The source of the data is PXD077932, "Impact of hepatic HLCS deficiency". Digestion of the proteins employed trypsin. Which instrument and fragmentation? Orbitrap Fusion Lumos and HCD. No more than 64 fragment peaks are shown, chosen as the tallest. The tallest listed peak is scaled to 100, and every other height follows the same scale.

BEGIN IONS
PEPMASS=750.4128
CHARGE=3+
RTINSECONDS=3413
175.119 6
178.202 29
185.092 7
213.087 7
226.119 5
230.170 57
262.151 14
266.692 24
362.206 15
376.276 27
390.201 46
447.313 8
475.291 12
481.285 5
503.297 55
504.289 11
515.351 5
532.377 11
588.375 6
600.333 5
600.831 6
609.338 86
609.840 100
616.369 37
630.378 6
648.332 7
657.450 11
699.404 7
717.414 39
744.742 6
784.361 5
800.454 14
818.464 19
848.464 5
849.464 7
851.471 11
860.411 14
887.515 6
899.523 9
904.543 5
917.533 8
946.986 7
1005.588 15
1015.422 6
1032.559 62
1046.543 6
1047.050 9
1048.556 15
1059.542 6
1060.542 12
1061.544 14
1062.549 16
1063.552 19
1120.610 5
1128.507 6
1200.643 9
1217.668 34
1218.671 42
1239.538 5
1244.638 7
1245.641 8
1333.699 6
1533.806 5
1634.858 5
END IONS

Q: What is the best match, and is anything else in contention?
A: [TMT6plex]-C[Carbamidomethyl]LLTTVDPDTGISDRK[TMT6plex] (0.99)

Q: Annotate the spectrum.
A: 376.276 = y1 | 532.377 = y2 | 266.692 = y2²⁺ | 904.543 = y6 | 1005.588 = y7 | 503.297 = y7²⁺ | 1120.610 = y8 | 1217.668 = y9 | 609.338 = y9²⁺ | 390.201 = b1 | 616.369 = b3 | 717.414 = b4 | 818.464 = b5 | 917.533 = b6 | 1032.559 = b7 | 1244.638 = b9 | 515.351 = y2-NH3 | 630.378 = y3-NH3 | 887.515 = y6-NH3 | 1200.643 = y9-NH3 | 600.333 = y9-H2O²⁺ | 699.404 = b4-H2O | 800.454 = b5-H2O | 899.523 = b6-H2O | 362.206 = a1 | 475.291 = a2 | 588.375 = a3 | 744.742 = p-NH3³⁺ | 185.092 = internal DP-CO | 213.087 = internal DP | 230.170 = intact tag | 600.831 = y9-H2O²⁺ 13C | 609.840 = y9²⁺ 13C | 1218.671 = y9 13C | 1245.641 = b9 13C

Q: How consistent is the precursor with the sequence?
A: Using the theoretical m/z of 750.4119, one obtains an error of +1.2 ppm.